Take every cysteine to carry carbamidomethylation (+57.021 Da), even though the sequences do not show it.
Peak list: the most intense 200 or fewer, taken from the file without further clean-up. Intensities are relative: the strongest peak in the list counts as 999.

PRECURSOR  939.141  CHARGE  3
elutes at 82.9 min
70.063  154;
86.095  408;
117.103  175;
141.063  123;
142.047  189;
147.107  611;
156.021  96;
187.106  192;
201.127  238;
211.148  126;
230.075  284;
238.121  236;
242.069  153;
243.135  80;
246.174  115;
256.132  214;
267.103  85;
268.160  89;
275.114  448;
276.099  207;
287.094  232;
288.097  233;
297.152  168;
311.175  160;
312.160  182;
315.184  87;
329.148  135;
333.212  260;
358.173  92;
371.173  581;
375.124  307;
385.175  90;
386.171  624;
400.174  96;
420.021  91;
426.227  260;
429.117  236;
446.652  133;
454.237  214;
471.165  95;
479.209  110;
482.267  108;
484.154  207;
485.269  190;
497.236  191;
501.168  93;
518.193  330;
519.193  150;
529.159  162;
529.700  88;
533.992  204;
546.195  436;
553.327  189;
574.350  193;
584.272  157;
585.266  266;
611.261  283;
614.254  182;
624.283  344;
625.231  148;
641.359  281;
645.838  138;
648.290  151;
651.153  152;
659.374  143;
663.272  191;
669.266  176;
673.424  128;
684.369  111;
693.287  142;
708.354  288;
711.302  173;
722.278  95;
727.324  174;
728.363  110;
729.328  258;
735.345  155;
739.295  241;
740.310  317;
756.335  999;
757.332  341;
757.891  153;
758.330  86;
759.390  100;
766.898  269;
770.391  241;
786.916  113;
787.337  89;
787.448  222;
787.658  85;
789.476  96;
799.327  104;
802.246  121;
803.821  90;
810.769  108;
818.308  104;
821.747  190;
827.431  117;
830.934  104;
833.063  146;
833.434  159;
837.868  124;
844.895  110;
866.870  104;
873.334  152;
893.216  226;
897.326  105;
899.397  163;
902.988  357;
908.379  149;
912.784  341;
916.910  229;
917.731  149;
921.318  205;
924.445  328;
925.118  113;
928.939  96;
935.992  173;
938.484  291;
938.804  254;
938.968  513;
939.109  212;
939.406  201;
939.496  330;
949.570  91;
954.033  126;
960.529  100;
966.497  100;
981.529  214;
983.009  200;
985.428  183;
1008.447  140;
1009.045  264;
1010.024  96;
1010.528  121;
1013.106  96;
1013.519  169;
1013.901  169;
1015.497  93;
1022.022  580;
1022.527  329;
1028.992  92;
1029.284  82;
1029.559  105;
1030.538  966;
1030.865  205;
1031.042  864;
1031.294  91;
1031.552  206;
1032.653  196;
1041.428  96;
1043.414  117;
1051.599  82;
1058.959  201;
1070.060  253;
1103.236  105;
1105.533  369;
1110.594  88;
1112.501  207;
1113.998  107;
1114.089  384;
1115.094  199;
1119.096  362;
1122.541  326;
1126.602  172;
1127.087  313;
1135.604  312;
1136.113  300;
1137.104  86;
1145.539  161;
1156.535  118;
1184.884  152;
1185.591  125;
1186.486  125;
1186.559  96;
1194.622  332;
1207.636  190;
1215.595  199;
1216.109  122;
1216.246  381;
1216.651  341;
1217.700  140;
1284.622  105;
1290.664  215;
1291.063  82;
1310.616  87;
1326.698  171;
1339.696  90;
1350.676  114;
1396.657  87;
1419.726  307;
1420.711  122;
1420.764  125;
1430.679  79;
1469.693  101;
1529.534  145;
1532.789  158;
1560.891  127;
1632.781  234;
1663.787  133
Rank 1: GNDVCPIPGTTK[Carbamyl]IENFNQNVGALSVK [0.30]; else GNDVCPIPGTTKIENFNQNVGALSVK[Carbamyl] [0.10]
Measured neutral mass: 2814.401 Da
Labelled peaks (top candidate): 70.063 -> imm P, 86.095 -> imm L/I, 287.094 -> b3, 333.212 -> y3, 358.173 -> a4, 371.173 -> internal CPI, 386.171 -> b4, 529.159 -> b5-NH3, 546.195 -> b5, 574.350 -> y6, 625.231 -> b6-H2O, 641.359 -> internal PGTTK[Carbamyl]I, 645.838 -> y12(2+), 673.424 -> y7, 739.295 -> b7-NH3, 756.335 -> b7, 757.332 -> b7 13C, 757.891 -> y14-H2O(2+), 758.330 -> b7 13C2, 766.898 -> y14(2+), 902.988 -> y16(2+), 1022.022 -> y19-NH3(2+), 1022.527 -> y19-NH3(2+) 13C, 1029.559 -> y10, 1030.538 -> y19(2+), 1031.042 -> y19(2+) 13C, 1031.552 -> y19(2+) 13C2, 1112.501 -> b11, 1126.602 -> y21-H2O(2+), 1127.087 -> y21-NH3(2+), 1135.604 -> y21(2+), 1136.113 -> y21(2+) 13C, 1290.664 -> y12, 1396.657 -> b13, 1419.726 -> y13, 1532.789 -> y14

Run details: Biological source: Morus alba. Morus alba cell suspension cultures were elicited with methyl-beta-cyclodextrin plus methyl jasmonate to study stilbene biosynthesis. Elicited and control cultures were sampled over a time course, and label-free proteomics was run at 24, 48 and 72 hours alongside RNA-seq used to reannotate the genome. Sample details: material: suspension culture cells; extract: total protein, phenol extraction, tryptic digest. Enzyme used for proteolysis: trypsin. Instrument and fragmentation method: 6550 iFunnel Q-TOF LC/MS, CID.